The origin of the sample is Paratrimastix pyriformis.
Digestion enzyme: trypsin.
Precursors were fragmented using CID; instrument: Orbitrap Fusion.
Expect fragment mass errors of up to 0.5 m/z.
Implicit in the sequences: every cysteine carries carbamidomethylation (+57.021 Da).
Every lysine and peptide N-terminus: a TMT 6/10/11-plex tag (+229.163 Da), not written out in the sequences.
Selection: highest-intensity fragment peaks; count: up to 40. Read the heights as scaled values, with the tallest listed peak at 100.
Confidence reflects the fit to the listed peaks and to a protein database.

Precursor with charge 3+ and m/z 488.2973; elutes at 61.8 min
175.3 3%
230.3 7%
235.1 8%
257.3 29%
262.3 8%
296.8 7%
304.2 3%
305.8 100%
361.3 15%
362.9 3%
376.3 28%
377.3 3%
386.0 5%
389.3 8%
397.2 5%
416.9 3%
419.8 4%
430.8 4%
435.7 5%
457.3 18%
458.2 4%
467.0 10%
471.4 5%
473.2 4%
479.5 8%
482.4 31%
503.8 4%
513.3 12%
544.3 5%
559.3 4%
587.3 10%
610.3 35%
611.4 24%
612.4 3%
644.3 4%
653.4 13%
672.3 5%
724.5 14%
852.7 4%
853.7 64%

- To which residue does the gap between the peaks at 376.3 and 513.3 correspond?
  The gap is 137.0, which matches histidine (H), residue mass 137.1.

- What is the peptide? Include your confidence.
  VQPGLEPHK
Conf.: secure

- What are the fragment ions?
  257.3 y2^2+; 305.8 y3^2+; 361.3 y4-18^2+; 362.9 b5^2+; 376.3 y1; 377.3 y1 iso1; 457.3 b2; 458.2 b2 iso1; 467.0 b7-18^2+; 482.4 prec-18^3+; 503.8 y7^2+; 513.3 y2; 544.3 b8^2+; 610.3 y3; 724.5 b5; 852.7 y5

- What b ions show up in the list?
  b2, b5 and b8.